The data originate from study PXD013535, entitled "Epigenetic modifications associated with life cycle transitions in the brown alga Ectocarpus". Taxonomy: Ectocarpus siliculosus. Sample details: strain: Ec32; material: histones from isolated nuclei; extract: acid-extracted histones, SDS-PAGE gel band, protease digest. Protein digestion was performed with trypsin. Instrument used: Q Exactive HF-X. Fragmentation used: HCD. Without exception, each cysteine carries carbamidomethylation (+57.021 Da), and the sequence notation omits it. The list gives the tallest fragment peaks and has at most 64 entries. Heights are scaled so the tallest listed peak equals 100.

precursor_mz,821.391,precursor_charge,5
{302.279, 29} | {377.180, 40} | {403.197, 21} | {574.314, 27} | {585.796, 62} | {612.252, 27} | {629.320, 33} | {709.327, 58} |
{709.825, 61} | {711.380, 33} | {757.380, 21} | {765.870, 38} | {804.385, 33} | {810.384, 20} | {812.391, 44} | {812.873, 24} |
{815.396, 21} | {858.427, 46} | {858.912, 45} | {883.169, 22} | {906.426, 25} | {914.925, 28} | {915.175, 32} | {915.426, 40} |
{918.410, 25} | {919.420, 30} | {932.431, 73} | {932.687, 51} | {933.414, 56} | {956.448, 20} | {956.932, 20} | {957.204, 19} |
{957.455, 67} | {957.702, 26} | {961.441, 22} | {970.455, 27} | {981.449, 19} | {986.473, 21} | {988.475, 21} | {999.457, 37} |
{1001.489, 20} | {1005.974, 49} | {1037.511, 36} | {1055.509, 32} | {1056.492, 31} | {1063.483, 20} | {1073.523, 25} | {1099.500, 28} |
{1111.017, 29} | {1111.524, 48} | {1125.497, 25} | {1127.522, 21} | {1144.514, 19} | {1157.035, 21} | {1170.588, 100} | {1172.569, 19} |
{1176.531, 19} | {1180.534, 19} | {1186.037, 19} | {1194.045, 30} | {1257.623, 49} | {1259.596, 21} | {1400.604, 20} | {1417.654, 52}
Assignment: YNVAEFSSDAKDVINHPDVDAVWICSPSQFHADQIK, 0.90
Mods: only the fixed ones
Formula: C182H268N48O59S
Explained intensity: 39%
Bond coverage: 12 of 35
Protein's organism: Ectocarpus siliculosus
Measured neutral mass: 4101.919 Da
Peaks accounted for:
1170.588 y10
585.796 y10²⁺
709.825 y12²⁺ isotope
709.327 y12²⁺
1417.654 y12
1257.623 y11
858.912 y14²⁺
377.180 b3
765.870 y13²⁺
711.380 y6
629.320 y11²⁺
1055.509 y9-H2O
1056.492 y9-NH3
1194.045 b22²⁺
1099.500 y19-H2O²⁺
574.314 y5
1073.523 y9
1157.035 y20²⁺
1400.604 y12-NH3
1001.489 y17²⁺
1144.514 b21²⁺